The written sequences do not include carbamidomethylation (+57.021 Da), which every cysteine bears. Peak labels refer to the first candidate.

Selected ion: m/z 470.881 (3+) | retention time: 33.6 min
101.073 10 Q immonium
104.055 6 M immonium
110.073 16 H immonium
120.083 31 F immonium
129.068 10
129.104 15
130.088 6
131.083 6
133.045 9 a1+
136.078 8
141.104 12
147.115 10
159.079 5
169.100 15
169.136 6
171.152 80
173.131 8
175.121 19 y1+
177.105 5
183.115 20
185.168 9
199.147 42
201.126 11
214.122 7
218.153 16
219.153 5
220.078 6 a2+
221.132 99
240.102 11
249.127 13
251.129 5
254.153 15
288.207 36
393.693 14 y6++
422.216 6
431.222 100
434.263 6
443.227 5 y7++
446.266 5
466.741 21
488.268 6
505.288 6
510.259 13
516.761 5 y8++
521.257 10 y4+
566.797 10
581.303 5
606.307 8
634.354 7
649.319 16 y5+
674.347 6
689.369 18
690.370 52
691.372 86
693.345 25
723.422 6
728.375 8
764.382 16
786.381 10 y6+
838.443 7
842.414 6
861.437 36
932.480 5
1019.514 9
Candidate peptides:
1. CSMFVHQTMNR [highly likely, 90%]
Molecular formula: C57H91N19O17S3
Monoisotopic mass: 1409.6002 Da
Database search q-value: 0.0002
Neutral mass: 1409.621 Da

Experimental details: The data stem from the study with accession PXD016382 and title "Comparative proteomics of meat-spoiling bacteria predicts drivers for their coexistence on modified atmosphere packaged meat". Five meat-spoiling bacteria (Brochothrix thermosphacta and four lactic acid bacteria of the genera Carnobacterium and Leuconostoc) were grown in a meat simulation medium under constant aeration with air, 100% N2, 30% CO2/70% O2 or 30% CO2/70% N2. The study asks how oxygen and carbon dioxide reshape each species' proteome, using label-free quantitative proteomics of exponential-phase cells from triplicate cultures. Sample details: material: bacterial cells; medium: meat simulation medium; time: exponential growth phase. For digestion, trypsin was used. How were the spectra acquired? On Q Exactive HF-X, using HCD.